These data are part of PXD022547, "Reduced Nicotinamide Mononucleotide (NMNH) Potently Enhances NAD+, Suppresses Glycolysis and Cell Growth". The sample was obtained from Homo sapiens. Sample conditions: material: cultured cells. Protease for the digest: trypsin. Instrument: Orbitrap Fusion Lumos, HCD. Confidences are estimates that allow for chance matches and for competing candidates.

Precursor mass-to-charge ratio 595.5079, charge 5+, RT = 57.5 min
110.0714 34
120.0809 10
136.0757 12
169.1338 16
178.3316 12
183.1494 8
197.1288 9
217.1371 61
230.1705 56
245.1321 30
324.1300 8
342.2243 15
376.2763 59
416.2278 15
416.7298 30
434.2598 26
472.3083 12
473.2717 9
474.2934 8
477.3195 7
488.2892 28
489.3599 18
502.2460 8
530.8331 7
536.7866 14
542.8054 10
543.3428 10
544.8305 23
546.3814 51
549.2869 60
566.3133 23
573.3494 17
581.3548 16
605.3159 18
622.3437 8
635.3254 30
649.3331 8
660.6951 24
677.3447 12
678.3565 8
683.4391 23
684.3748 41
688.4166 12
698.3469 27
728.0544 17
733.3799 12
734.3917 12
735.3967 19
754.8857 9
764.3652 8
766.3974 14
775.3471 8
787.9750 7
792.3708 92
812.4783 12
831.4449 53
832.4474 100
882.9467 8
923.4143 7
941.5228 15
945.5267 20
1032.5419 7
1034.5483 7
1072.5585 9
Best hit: (+229.16)-GFDQDMANK(+229.16)IGEHMEEHGIK(+229.16)
Est. probability: 0.99
Molecular formula: C120[13C]12H208N31[15N]3O39S2
Calculated mass: 2972.5093 Da
Mass error: -2.1 ppm
Share of listed intensity explained: 53%
Cleavages seen: 16 of 19
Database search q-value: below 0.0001
Precursor neutral mass: 2972.503 Da
Order not shown by the fragments: G1-F2, N8-K9, G11-E12
Matched peaks: 110.0714 = immonium H, 120.0809 = immonium F, 230.1705 = whole tag, 324.1300 = int(GEH), 342.2243 = y4²⁺, 376.2763 = y1, 434.2598 = b2, 472.3083 = int(NK(+229.16)), 489.3599 = y2, 536.7866 = y7²⁺, 543.3428 = int(ANK(+229.16)), 546.3814 = y3, 549.2869 = b3, 605.3159 = y8²⁺, 660.6951 = y13³⁺, 677.3447 = b4, 683.4391 = y4, 684.3748 = y14³⁺, 698.3469 = y10²⁺, 728.0544 = y15³⁺, 733.3799 = b9²⁺, 754.8857 = y11²⁺, 764.3652 = b16³⁺, 766.3974 = y16³⁺, 775.3471 = b5-NH3, 792.3708 = b5, 812.4783 = y5, 882.9467 = b12²⁺, 923.4143 = b6, 941.5228 = y6, 1072.5585 = y7